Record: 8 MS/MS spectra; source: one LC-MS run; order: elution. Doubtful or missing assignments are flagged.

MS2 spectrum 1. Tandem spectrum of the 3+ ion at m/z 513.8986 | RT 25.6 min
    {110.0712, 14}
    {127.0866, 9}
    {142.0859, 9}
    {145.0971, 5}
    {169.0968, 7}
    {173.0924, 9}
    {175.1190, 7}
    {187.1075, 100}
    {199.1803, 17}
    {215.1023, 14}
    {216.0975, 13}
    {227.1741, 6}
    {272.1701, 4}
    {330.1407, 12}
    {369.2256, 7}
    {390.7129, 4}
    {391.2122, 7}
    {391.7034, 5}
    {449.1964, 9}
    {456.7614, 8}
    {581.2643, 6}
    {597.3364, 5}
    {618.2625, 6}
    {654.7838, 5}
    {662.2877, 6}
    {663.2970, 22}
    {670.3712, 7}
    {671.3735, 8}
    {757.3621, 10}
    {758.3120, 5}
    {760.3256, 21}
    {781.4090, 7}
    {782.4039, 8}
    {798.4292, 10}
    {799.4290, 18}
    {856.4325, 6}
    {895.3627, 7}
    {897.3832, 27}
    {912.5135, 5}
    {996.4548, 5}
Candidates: none found

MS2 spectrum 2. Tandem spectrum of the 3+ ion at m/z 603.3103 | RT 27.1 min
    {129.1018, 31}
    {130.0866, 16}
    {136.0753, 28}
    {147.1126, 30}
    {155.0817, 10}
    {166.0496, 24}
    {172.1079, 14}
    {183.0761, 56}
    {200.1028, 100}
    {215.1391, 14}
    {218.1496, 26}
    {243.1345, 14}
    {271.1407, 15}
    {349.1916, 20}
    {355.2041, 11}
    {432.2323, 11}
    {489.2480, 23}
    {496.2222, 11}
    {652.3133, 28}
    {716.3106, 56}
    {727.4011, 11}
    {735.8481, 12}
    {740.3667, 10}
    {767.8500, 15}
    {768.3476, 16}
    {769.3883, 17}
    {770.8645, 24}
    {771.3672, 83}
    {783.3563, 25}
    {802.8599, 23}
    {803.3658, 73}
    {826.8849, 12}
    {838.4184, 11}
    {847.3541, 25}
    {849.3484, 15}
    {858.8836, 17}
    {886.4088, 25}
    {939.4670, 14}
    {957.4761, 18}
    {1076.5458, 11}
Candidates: {"IELQRSPPPNADPNMK selected as M+1": "90%"}
Interpreted peaks:
    {129.1018, 31} [y1-H2O]
    {130.0866, 16} [y1-NH3]
    {136.0753, 28} [?]
    {147.1126, 30} [y1]
    {155.0817, 10} [?]
    {166.0496, 24} [?]
    {172.1079, 14} [?]
    {183.0761, 56} [?]
    {200.1028, 100} [?]
    {215.1391, 14} [a2]
    {218.1496, 26} [?]
    {243.1345, 14} [b2]
    {271.1407, 15} [?]
    {349.1916, 20} [?]
    {355.2041, 11} [b6-H2O²⁺]
    {432.2323, 11} [?]
    {489.2480, 23} [y4]
    {496.2222, 11} [?]
    {652.3133, 28} [?]
    {716.3106, 56} [?]
    {727.4011, 11} [b6]
    {735.8481, 12} [?]
    {740.3667, 10} [?]
    {767.8500, 15} [?]
    {768.3476, 16} [?]
    {769.3883, 17} [?]
    {770.8645, 24} [?]
    {771.3672, 83} [?]
    {783.3563, 25} [?]
    {802.8599, 23} [?]
    {803.3658, 73} [?]
    {826.8849, 12} [?]
    {838.4184, 11} [y15-H2O²⁺]
    {847.3541, 25} [?]
    {849.3484, 15} [?]
    {858.8836, 17} [?]
    {886.4088, 25} [y8]
    {939.4670, 14} [?]
    {957.4761, 18} [?]
    {1076.5458, 11} [?]

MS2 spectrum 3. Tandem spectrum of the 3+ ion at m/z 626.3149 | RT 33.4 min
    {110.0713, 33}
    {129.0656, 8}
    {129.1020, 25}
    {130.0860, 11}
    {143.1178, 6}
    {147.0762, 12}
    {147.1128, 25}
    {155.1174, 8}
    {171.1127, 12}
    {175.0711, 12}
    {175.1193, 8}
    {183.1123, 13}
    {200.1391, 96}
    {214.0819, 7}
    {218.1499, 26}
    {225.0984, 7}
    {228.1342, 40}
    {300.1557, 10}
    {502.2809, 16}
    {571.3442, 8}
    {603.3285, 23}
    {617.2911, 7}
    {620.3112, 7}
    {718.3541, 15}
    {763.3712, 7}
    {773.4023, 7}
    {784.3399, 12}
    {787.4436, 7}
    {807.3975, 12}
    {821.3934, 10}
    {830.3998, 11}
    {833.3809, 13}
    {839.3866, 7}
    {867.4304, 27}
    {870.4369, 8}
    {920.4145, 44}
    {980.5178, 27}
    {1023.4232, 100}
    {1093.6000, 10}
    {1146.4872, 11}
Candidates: {"HSSLAGCQIINYRTDAK": "90%"}
Interpreted peaks:
    {110.0713, 33} [Imm-H]
    {129.0656, 8} [?]
    {129.1020, 25} [y1-H2O]
    {130.0860, 11} [y1-NH3]
    {143.1178, 6} [?]
    {147.0762, 12} [?]
    {147.1128, 25} [y1]
    {155.1174, 8} [?]
    {171.1127, 12} [?]
    {175.0711, 12} [?]
    {175.1193, 8} [?]
    {183.1123, 13} [?]
    {200.1391, 96} [y2-H2O]
    {214.0819, 7} [?]
    {218.1499, 26} [y2]
    {225.0984, 7} [b2]
    {228.1342, 40} [?]
    {300.1557, 10} [?]
    {502.2809, 16} [?]
    {571.3442, 8} [?]
    {603.3285, 23} [?]
    {617.2911, 7} [?]
    {620.3112, 7} [p-H2O³⁺]
    {718.3541, 15} [y13-NH3²⁺]
    {763.3712, 7} [?]
    {773.4023, 7} [?]
    {784.3399, 12} [b8]
    {787.4436, 7} [?]
    {807.3975, 12} [?]
    {821.3934, 10} [b15-H2O²⁺]
    {830.3998, 11} [b15²⁺]
    {833.3809, 13} [?]
    {839.3866, 7} [?]
    {867.4304, 27} [y7]
    {870.4369, 8} [y16²⁺]
    {920.4145, 44} [?]
    {980.5178, 27} [y8]
    {1023.4232, 100} [?]
    {1093.6000, 10} [y9]
    {1146.4872, 11} [?]

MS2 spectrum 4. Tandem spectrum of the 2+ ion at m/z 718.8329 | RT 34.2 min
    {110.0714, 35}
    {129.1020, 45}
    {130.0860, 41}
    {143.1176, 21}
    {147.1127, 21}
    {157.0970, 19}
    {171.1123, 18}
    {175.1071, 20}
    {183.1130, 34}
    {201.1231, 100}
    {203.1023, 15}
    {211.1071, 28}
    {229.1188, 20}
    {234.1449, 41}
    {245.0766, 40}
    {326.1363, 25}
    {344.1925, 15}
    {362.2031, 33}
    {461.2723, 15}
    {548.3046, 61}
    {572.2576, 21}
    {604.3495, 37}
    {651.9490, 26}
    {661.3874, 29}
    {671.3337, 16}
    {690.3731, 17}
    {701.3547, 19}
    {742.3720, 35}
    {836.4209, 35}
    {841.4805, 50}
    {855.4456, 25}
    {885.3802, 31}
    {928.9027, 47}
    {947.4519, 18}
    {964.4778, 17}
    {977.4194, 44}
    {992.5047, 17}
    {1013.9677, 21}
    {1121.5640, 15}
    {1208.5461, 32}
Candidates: no peptide assigned

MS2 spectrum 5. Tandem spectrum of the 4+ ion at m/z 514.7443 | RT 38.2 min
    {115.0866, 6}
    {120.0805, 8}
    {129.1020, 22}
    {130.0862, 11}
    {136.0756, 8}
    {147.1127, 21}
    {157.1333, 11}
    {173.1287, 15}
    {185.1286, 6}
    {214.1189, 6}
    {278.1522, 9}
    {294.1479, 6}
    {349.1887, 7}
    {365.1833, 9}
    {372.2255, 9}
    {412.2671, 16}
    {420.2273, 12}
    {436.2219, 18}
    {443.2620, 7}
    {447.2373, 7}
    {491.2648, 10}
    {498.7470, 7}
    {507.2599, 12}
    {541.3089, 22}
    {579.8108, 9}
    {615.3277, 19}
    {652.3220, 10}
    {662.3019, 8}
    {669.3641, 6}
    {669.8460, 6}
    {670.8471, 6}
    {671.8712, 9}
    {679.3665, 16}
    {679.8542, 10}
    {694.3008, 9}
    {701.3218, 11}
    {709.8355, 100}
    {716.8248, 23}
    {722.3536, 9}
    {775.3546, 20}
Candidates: {"ARLAEQAERYDDMASAMK": "70%", "ARLAEQAERYDDMAAAM(+15.99)K": "20%"}
Interpreted peaks (top candidate):
    {115.0866, 6} [?]
    {120.0805, 8} [?]
    {129.1020, 22} [y1-H2O]
    {130.0862, 11} [y1-NH3]
    {136.0756, 8} [Imm-Y]
    {147.1127, 21} [y1]
    {157.1333, 11} [int. LA-CO]
    {173.1287, 15} [?]
    {185.1286, 6} [int. LA]
    {214.1189, 6} [?]
    {278.1522, 9} [y2]
    {294.1479, 6} [?]
    {349.1887, 7} [y3]
    {365.1833, 9} [?]
    {372.2255, 9} [?]
    {412.2671, 16} [b4]
    {420.2273, 12} [?]
    {436.2219, 18} [y4]
    {443.2620, 7} [?]
    {447.2373, 7} [?]
    {491.2648, 10} [?]
    {498.7470, 7} [?]
    {507.2599, 12} [y5]
    {541.3089, 22} [b5]
    {579.8108, 9} [?]
    {615.3277, 19} [?]
    {652.3220, 10} [b11²⁺]
    {662.3019, 8} [?]
    {669.3641, 6} [b6]
    {669.8460, 6} [?]
    {670.8471, 6} [?]
    {671.8712, 9} [?]
    {679.3665, 16} [?]
    {679.8542, 10} [?]
    {694.3008, 9} [y12²⁺]
    {701.3218, 11} [b12-NH3²⁺]
    {709.8355, 100} [b12²⁺]
    {716.8248, 23} [?]
    {722.3536, 9} [?]
    {775.3546, 20} [b13²⁺]

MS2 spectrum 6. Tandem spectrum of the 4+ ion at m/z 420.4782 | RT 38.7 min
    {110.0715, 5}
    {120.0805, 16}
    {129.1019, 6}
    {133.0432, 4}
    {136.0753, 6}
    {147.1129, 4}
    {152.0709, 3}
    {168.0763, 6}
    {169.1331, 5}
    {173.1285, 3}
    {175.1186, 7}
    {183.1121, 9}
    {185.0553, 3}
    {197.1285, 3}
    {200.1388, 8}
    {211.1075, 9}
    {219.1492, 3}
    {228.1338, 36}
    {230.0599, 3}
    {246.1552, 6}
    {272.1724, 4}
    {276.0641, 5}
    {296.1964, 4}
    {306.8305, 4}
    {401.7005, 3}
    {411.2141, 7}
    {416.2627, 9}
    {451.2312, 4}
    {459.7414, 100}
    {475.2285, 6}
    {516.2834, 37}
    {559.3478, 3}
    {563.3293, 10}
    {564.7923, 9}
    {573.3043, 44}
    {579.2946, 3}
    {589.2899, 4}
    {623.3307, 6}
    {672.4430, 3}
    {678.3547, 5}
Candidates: none found

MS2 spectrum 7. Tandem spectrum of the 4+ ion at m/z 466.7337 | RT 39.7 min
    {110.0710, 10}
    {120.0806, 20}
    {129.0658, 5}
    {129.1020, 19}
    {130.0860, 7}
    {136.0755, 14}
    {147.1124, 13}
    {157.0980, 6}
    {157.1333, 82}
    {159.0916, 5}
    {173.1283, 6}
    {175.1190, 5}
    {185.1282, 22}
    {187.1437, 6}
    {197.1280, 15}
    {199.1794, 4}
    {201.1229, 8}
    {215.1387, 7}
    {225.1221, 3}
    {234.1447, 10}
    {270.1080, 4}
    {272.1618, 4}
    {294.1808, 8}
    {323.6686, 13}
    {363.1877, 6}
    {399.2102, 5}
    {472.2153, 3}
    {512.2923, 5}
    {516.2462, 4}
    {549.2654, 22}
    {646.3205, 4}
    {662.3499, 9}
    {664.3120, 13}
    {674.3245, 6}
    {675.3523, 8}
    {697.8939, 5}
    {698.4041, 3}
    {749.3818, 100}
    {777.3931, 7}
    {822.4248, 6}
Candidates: {"PGREAYPGDVFYLHSR": "90%"}
Interpreted peaks:
    {110.0710, 10} [Imm-H]
    {120.0806, 20} [Imm-F]
    {129.0658, 5} [?]
    {129.1020, 19} [?]
    {130.0860, 7} [?]
    {136.0755, 14} [Imm-Y]
    {147.1124, 13} [?]
    {157.0980, 6} [?]
    {157.1333, 82} [?]
    {159.0916, 5} [?]
    {173.1283, 6} [?]
    {175.1190, 5} [y1]
    {185.1282, 22} [?]
    {187.1437, 6} [?]
    {197.1280, 15} [?]
    {199.1794, 4} [?]
    {201.1229, 8} [?]
    {215.1387, 7} [?]
    {225.1221, 3} [?]
    {234.1447, 10} [?]
    {270.1080, 4} [?]
    {272.1618, 4} [?]
    {294.1808, 8} [?]
    {323.6686, 13} [?]
    {363.1877, 6} [?]
    {399.2102, 5} [y3]
    {472.2153, 3} [b9²⁺]
    {512.2923, 5} [y4]
    {516.2462, 4} [?]
    {549.2654, 22} [?]
    {646.3205, 4} [?]
    {662.3499, 9} [?]
    {664.3120, 13} [?]
    {674.3245, 6} [b6]
    {675.3523, 8} [y5]
    {697.8939, 5} [?]
    {698.4041, 3} [?]
    {749.3818, 100} [?]
    {777.3931, 7} [?]
    {822.4248, 6} [y6]

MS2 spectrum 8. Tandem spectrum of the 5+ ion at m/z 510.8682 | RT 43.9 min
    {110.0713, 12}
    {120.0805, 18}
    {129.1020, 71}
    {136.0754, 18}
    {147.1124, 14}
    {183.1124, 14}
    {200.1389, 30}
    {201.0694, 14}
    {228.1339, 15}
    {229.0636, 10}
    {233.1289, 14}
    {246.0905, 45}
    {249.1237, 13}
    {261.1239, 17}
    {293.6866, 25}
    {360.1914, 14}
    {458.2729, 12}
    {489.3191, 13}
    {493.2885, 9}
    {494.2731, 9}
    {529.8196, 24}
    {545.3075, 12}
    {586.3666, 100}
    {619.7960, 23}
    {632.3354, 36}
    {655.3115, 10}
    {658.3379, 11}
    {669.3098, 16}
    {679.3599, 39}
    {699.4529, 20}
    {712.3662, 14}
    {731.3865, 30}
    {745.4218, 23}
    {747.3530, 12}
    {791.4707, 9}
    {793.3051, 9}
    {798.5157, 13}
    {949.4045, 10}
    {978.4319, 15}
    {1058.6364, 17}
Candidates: {"MNLGVGAYRDDN(+0.98)GKPYVLPSVRK": "70%"}
Interpreted peaks:
    {110.0713, 12} [?]
    {120.0805, 18} [?]
    {129.1020, 71} [y1-H2O]
    {136.0754, 18} [Imm-Y]
    {147.1124, 14} [y1]
    {183.1124, 14} [?]
    {200.1389, 30} [int. NL-CO]
    {201.0694, 14} [?]
    {228.1339, 15} [int. NL]
    {229.0636, 10} [b2-NH3]
    {233.1289, 14} [int. PY-CO]
    {246.0905, 45} [b2]
    {249.1237, 13} [?]
    {261.1239, 17} [int. PY]
    {293.6866, 25} [y5²⁺]
    {360.1914, 14} [int. PYV]
    {458.2729, 12} [?]
    {489.3191, 13} [y4]
    {493.2885, 9} [?]
    {494.2731, 9} [?]
    {529.8196, 24} [y9²⁺]
    {545.3075, 12} [?]
    {586.3666, 100} [y5]
    {619.7960, 23} [?]
    {632.3354, 36} [?]
    {655.3115, 10} [?]
    {658.3379, 11} [?]
    {669.3098, 16} [?]
    {679.3599, 39} [y18³⁺]
    {699.4529, 20} [y6]
    {712.3662, 14} [?]
    {731.3865, 30} [y20³⁺]
    {745.4218, 23} [?]
    {747.3530, 12} [?]
    {791.4707, 9} [?]
    {793.3051, 9} [?]
    {798.5157, 13} [y7]
    {949.4045, 10} [?]
    {978.4319, 15} [?]
    {1058.6364, 17} [y9]

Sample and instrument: Species in the dataset: Homo sapiens and Mus musculus. The study asks what sacsin, the protein lost in the neurodegenerative ataxia ARSACS, does in neurons. Endogenous sacsin was immunoprecipitated from SH-SY5Y cells differentiated into neurons, with SACS knockout cells as the negative control, to find its interactors. Label-free proteomics compared cerebella of 5-month-old Sacs knockout and wild-type mice (3 each, each injected twice). Enzyme used for proteolysis: trypsin. Fragmentation by HCD.